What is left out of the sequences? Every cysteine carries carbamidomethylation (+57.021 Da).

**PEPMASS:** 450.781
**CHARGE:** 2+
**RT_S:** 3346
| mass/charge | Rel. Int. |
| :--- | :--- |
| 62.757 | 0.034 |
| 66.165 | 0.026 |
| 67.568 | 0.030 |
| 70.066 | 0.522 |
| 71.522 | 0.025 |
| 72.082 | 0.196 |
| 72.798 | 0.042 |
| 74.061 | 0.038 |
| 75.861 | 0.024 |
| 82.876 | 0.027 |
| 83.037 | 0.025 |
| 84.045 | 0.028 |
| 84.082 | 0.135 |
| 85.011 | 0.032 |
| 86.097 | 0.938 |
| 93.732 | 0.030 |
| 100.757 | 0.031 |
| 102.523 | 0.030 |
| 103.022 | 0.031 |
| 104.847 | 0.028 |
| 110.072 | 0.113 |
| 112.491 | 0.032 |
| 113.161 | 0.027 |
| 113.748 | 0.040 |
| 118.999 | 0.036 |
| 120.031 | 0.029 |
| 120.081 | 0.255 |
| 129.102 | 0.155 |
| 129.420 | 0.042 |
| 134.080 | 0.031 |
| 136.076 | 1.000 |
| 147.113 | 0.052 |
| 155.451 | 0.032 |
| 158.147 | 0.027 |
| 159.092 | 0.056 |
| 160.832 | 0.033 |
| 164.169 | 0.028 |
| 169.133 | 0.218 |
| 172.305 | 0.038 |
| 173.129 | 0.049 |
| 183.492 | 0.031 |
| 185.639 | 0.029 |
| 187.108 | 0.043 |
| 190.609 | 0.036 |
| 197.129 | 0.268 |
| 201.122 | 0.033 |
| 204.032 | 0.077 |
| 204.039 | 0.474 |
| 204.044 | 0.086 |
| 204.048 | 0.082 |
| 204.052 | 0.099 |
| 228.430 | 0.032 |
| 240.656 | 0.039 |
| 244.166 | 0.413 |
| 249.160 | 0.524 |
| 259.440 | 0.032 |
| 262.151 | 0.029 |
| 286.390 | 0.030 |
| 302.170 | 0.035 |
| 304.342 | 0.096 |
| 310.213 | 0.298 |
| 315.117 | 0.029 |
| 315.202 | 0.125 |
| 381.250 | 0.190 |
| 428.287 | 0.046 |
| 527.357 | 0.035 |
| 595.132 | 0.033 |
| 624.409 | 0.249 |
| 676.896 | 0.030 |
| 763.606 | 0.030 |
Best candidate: LYPVLAPK
Reliability: confident
Mods: none
Intensity explained: 66%
Bonds covered: 6 of 7
Measured neutral mass: 899.547 Da
Order taken from the database: L1-Y2
Peak identities: [(136.076, "immonium Y"), (86.097, "immonium L/I"), (249.160, "a2"), (70.066, "immonium P"), (244.166, "y2"), (310.213, "internal PVL"), (197.129, "internal PV"), (624.409, "y6"), (169.133, "internal PV-CO"), (72.082, "immonium V"), (381.250, "internal PVLA"), (129.102, "y1-H2O"), (84.082, "immonium K-NH3"), (315.202, "y3"), (147.113, "y1"), (428.287, "y4"), (527.357, "y5")]

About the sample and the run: Protease for the digest: trypsin. Instrument for these spectra: Q Exactive.